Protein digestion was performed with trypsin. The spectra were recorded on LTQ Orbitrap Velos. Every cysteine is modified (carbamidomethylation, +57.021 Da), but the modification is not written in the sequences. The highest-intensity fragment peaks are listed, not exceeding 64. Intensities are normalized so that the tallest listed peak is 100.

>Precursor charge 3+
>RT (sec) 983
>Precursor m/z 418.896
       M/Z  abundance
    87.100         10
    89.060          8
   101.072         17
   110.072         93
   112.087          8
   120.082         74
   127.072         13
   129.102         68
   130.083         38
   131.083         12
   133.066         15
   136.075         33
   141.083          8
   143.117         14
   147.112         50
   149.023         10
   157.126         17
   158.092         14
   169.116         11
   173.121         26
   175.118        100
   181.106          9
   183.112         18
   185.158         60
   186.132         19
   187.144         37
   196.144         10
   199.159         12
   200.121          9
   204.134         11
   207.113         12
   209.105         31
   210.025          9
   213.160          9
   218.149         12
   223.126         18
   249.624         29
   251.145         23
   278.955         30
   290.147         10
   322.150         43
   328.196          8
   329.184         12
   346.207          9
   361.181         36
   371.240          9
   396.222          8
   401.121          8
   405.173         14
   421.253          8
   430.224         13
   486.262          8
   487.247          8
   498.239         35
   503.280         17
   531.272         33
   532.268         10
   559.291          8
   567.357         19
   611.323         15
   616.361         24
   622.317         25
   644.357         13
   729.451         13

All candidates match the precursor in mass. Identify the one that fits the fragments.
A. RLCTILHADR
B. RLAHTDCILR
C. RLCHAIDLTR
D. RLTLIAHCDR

A (RLCTILHADR). Matching the b and y ions to the spectrum gives 9 for A, 1 for B, 2 for C and 3 for D.

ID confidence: secure, 99%
Peaks accounted for:
m/z 110.072: immonium H
m/z 112.087: immonium R-NH3
m/z 158.092: y1-NH3+
m/z 175.118: y1+
m/z 249.624: y4++
m/z 290.147: y2+
m/z 361.181: y3+
m/z 430.224: b3+
m/z 498.239: y4+
m/z 531.272: b4+
m/z 532.268: b9-NH3++
m/z 611.323: y5+
m/z 616.361: a5+
m/z 644.357: b5+